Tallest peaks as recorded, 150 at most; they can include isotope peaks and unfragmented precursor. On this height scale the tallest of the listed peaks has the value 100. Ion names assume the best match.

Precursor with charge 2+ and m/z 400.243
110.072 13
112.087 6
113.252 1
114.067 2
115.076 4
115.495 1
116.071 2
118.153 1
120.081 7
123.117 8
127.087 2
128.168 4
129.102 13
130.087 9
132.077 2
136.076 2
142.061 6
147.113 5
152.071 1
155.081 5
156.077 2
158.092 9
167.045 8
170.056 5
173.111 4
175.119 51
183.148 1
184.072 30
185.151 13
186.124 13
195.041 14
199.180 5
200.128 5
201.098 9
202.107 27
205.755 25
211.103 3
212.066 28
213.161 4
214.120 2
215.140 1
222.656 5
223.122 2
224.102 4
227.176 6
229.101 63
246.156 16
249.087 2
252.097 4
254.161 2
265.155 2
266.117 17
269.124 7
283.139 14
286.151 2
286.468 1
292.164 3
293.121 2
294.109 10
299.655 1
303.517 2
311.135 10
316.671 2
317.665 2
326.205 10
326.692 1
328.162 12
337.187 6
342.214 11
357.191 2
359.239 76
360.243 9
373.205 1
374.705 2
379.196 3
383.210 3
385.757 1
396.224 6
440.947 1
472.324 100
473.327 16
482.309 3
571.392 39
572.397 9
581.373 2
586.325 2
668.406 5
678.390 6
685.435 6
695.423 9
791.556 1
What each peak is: 175.119 [y_1 +R]; 246.156 [y_2 +A]; 359.239 [y_3 +L]; 472.324 [y_4 +I]; 571.392 [y_5 +V]; 685.435 [y_6 +N]; 328.162 [b_3 +NNV]; 158.092 [y_1-NH3]; 342.214 [y_3-NH3]; 668.406 [y_6-NH3]; 212.066 [b_2-NH3]; 311.135 [b_3-NH3]; 201.098 [a_2]; 186.124 [internal NV-CO]; 199.180 [internal IL-CO]; 213.161 [internal VI]; 214.120 [internal NV]; 227.176 [internal IL]; 112.087 [R-NH3 immonium]; 360.243 [y_3 isotope]; 473.327 [y_4 isotope]; 572.397 [y_5 isotope]
Possible sequences:
1. NNVILAR - 99%
Elemental formula: C34H62N12O10
Monoisotopic mass: 798.4712 Da
Matched intensity: 51%
Precursor neutral mass: 798.471 Da

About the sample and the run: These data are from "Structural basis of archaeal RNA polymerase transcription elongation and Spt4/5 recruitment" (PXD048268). The analysed material came from Pyrococcus furiosus. The sample: material: His-tag affinity eluate from cell lysate; genotype: His-tagged rpoD (RNA polymerase subunit D); treatment: pulldown bait: His-tagged RNA polymerase; time: 12 hours growth; medium: half-strength SME with yeast extract, peptone, pyruvate; setting: 95 °C, anaerobic. Digested with trypsin. The instrument was Q Exactive HF.